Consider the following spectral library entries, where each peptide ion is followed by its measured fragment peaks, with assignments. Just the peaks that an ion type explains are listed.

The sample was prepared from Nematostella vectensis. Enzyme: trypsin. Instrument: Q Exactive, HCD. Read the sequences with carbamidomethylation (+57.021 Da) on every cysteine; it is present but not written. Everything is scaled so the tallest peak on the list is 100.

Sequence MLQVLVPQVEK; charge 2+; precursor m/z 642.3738
101.071 59 imm Q
102.055 14 imm E
104.053 24 imm M
129.102 33 y1-H2O
130.086 9 y1-NH3
147.113 16 y1
169.134 8 internal VP-CO
185.165 7 internal VL-CO
197.128 14 internal VP
200.139 17 internal QV-CO
201.124 29 internal VE-CO
213.160 8 internal VL
217.137 67 a2
226.119 16 internal PQ
228.134 13 internal QV
229.118 11 internal VE
242.149 17 internal LQ
245.132 24 b2
258.145 5 y2-H2O
325.187 20 internal VPQ
341.218 12 internal LQV
373.190 45 b3
375.225 11 y3
454.230 13 internal PQVE
472.257 10 b4
511.306 20 y9-H2O++
585.338 5 b5
600.335 100 y5
699.405 26 y6
812.488 32 y7
911.555 25 y8
1039.623 7 y9
Confidence: 99%

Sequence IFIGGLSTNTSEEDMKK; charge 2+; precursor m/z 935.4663
129.102 29 y1-H2O
130.086 13 y1-NH3
147.113 7 y1
228.134 20 internal IGG
233.165 93 a2
261.160 100 b2
275.207 7 y2
341.219 8 internal IGGL
375.202 20 internal FIGG
406.248 13 y3
431.267 6 b4
460.290 17 a5
488.285 20 b5
521.277 6 y4
650.317 18 y5
720.336 14 y13++
748.851 15 y14++
749.346 25 y14++ iso1
805.392 36 y15++
866.396 30 y7
967.438 17 y8
1081.487 23 y9
1182.521 24 y10
1269.564 61 y11
1382.646 6 y12
1383.652 7 y12 iso1
1439.663 17 y13
1496.686 46 y14
1609.777 26 y15
Confidence: 99%

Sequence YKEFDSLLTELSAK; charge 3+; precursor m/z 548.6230
120.081 44 imm F
129.102 40 y1-H2O
130.087 8 y1-NH3
136.076 35 imm Y
147.113 16 y1
187.144 8 internal LT-CO
201.123 6 y2-NH3
203.102 9 internal TE-CO
215.139 8 internal LT
218.150 14 y2
231.096 13 internal TE
292.165 7 b2
305.182 29 y3
324.682 7 y6++
344.180 6 internal LTE
418.268 26 y4
421.207 6 b3
529.298 7 y5-H2O
648.356 100 y6
683.305 6 b5
743.431 13 y7-H2O
749.382 9 b13++
752.326 9 b6-H2O
761.442 50 y7
770.334 15 b6
865.409 5 b7-H2O
883.420 24 b7
Confidence: 99%

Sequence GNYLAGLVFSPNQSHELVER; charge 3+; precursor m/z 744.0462
155.045 10 b2-NH3
171.113 18 internal GL
172.072 56 b2
175.119 21 y1
212.103 11 internal PN
219.149 9 internal VF-CO
235.107 8 internal FS
242.150 29 internal LAG
243.109 9 internal NQ
247.144 9 internal VF
249.160 14 internal YL-CO
270.181 18 internal GLV
277.154 8 internal YL
304.161 13 y2
307.140 14 a3
335.135 70 b3
341.219 14 internal AGLV
431.188 8 b4-NH3
448.215 7 b4
516.316 15 y4
556.279 10 y9++
559.251 7 b6-NH3
596.295 12 y10-NH3++
604.804 100 y10++
639.812 12 y11-NH3++
645.356 15 y5
648.320 61 y11++
672.335 10 b7-NH3
712.846 10 y12-H2O++
721.854 38 y12++
771.390 29 y13++
782.416 17 y6
856.438 18 y15++
856.943 25 y15++ iso1
869.447 22 y7
891.963 17 y16++
892.461 21 y16++ iso1
997.505 12 y8
1111.553 11 y9
1208.601 82 y10
1295.632 41 y11
1442.699 31 y12
Confidence: 99%

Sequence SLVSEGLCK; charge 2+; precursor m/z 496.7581
72.081 33 imm V
84.045 5 imm E-H2O
84.081 11 imm K-NH3
86.097 53 imm L/I
129.102 14 y1-H2O
130.087 2 y1-NH3
133.043 5 imm C(cam)
147.113 6 y1
173.129 100 a2
183.113 2 b2-H2O
187.107 3 internal VS
201.123 59 b2
300.190 2 b3
307.143 16 y2
477.248 10 y4
606.289 7 y5
693.321 25 y6
792.392 19 y7
Confidence: 99%

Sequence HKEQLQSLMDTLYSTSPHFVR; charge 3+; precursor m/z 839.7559
173.128 7 internal SL-CO
175.119 15 y1
201.123 7 internal SL
249.159 8 internal LY-CO
266.162 13 b2
274.187 9 y2
277.155 7 internal LY
328.188 9 y5++
421.258 12 y3
457.240 7 internal QLQS
482.763 8 b8++
523.261 7 b4
547.277 11 y9++
605.798 22 b10++
636.354 9 b5
647.320 27 b11-H2O++
655.368 51 y5
656.319 16 b11++
703.858 12 b12-H2O++
712.864 10 b12++
742.401 29 y6
764.404 14 b6
834.417 7 b7-NH3
843.446 42 y7
930.479 86 y8
964.516 11 b8
1093.542 100 y9
1206.627 18 y10
1210.590 7 b10
1307.671 12 y11
1311.624 7 b11
1422.700 14 y12
1553.744 8 y13
Confidence: 99%